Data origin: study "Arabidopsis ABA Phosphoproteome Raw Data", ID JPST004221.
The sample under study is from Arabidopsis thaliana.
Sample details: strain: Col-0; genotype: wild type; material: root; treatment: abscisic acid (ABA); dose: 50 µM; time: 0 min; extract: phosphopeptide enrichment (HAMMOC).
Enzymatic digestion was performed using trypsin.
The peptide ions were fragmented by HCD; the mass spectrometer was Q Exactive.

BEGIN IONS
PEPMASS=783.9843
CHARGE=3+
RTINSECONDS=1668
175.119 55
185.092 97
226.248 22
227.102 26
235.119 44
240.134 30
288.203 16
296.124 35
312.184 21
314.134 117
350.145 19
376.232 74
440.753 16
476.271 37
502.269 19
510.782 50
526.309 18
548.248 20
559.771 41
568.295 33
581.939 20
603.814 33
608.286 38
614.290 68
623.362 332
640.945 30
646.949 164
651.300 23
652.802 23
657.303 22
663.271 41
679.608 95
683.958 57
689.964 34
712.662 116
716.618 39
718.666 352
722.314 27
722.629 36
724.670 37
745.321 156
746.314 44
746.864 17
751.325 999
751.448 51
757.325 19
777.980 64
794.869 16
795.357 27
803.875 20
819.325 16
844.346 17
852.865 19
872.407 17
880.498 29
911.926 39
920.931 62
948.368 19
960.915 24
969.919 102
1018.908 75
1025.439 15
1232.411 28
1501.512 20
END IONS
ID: SPEPHDS[Phospho]SEADS[Phospho]AEKPTHIR
Match probability: 0.55
Alternative assignments: SPEPHDSS[Phospho]EADS[Phospho]AEKPTHIR 0.45
Same sequence; the site is what is uncertain.
Fragment annotation (first sequence): 175.119 -> y1; 288.203 -> y2; 526.309 -> y4; 623.362 -> y5; 312.184 -> y5++; 376.232 -> y6++; 880.498 -> y7; 440.753 -> y7++; 476.271 -> y8++; 559.771 -> y9++; 652.802 -> y11++; 844.346 -> y14++; 1018.908 -> y17++; 679.608 -> y17+++; 185.092 -> b2; 314.134 -> b3; 548.248 -> b5; 663.271 -> b6; 1232.411 -> b11; 510.782 -> y9-H3PO4++; 568.295 -> y10-H3PO4++; 603.814 -> y11-H3PO4++; 795.357 -> y14-H3PO4++; 852.865 -> y15-H3PO4++; 969.919 -> y17-H3PO4++; 296.124 -> b3-H2O; 819.325 -> b8-H3PO4; 948.368 -> b9-H3PO4; 1501.512 -> b14-H3PO4; 751.325 -> p-H3PO4+++; 777.980 -> p-H2O+++; 227.102 -> internal PE; 235.119 -> internal PH; 350.145 -> internal PHD